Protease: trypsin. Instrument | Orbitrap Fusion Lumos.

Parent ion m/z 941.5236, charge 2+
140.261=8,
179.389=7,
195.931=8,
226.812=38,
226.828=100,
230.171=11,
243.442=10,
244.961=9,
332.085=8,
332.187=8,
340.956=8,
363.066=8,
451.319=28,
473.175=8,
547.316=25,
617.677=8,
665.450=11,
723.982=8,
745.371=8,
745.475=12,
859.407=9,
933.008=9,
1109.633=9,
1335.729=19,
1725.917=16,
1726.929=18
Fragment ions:
- y1, 451.319
- y3, 665.450
- y7, 1109.633
- y9, 1335.729
- b2, 547.316
- precursor-NH3(2+), 933.008
Hits:
* (tmtpro)-NQPELSEDTIK(tmtpro) (very likely, 90%)
Theoretical neutral mass: 1881.0341 Da; Matched intensity: 25%; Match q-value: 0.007; Residues whose order the peaks leave open: N1-Q2, P3-E4, L5-D8, T9-I10